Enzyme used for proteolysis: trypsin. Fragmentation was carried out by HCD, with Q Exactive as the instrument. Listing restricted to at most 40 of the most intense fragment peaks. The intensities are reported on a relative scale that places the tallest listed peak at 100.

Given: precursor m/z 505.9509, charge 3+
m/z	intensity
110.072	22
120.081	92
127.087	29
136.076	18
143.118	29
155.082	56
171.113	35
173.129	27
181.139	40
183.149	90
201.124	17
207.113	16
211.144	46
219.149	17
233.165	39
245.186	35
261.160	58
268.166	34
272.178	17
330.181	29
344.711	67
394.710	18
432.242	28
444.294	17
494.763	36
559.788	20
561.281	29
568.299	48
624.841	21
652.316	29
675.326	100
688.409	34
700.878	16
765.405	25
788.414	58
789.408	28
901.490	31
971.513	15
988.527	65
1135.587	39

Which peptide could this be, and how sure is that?
LGPLFSLLNENHR(+6.02) (firm)

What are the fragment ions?
110.072 -> imm H | 120.081 -> imm F | 127.087 -> internal GP-CO | 143.118 -> a2 | 155.082 -> internal GP | 171.113 -> b2 | 173.129 -> internal SL-CO | 181.139 -> y1 | 183.149 -> internal PL-CO | 201.124 -> internal SL | 211.144 -> internal PL | 233.165 -> internal LF-CO | 261.160 -> internal LF | 268.166 -> b3 | 394.710 -> y6^2+ | 432.242 -> y3 | 494.763 -> y8^2+ | 559.788 -> y9-NH3^2+ | 561.281 -> y4 | 568.299 -> y9^2+ | 624.841 -> y10^2+ | 675.326 -> y5 | 788.414 -> y6 | 901.490 -> y7 | 971.513 -> y8-NH3 | 988.527 -> y8 | 1135.587 -> y9

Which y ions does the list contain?
y1, y3, y4, y5, y6, y7, y8, y9 and y10.

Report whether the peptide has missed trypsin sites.
No, none.

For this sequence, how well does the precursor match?
The calculated m/z comes out at 505.9506, for an error of +0.5 ppm.

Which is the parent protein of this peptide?
26S proteasome non-ATPase regulatory subunit 5 (PSMD5, Q16401), residues 46 to 58.